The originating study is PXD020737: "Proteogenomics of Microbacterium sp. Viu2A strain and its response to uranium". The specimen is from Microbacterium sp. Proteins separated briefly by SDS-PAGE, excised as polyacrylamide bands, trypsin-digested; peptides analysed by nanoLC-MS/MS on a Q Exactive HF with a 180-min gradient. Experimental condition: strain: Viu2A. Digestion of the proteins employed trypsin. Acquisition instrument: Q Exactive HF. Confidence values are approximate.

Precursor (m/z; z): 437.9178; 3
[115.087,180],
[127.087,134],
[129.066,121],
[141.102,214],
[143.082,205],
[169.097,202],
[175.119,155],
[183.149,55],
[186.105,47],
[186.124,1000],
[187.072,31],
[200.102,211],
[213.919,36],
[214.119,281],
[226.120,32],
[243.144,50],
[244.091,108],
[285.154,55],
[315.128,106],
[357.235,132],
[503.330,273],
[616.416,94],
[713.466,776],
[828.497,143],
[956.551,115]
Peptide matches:
* NVAAGADPISLKR (confident)
Chemical formula: C56H98N18O18
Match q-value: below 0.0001
Precursor neutral mass: 1310.732 Da
Matched peaks: int AA-CO at 115.087 | int AG at 129.066 | int AA at 143.082 | y1 at 175.119 | a2 at 186.124 | int AD at 187.072 | int AAG at 200.102 | b2 at 214.119 | int GAD at 244.091 | b3 at 285.154 | int AGAD at 315.128 | y6++ at 357.235 | y4 at 503.330 | y5 at 616.416 | y6 at 713.466 | y7 at 828.497 | y9 at 956.551